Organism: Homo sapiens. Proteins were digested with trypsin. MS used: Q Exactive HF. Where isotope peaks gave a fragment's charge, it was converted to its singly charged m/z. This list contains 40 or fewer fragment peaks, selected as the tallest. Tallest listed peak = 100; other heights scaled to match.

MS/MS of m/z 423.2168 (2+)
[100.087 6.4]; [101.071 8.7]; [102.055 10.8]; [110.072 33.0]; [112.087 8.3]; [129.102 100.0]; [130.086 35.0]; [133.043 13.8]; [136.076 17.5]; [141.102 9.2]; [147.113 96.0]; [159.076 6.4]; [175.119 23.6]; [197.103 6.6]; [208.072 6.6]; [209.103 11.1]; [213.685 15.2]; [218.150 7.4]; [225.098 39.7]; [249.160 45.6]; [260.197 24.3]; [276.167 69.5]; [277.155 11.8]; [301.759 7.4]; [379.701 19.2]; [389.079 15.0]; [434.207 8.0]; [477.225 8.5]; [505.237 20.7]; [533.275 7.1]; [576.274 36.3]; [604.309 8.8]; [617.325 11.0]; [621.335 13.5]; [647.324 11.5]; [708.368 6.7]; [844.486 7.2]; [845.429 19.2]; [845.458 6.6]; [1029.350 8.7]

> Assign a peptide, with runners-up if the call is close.
#1 SHQFQAK, probability 95%

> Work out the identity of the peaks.
ion	m/z
immonium Q	101.07
immonium H	110.07
y1-H2O	129.10
y1-NH3	130.09
y1	147.11
a2	197.10
y2	218.15
b2	225.10
y6++	379.70
y5-NH3	604.31
y5	621.34
p	845.43

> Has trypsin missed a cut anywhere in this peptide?
No, none.

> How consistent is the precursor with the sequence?
Calculation gives m/z 423.2169, hence an error of -0.1 ppm.

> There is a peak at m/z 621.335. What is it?
Peak at m/z 621.335, assigned y5: the last 5 residues (QFQAK), charge 1+.

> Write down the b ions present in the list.
b2.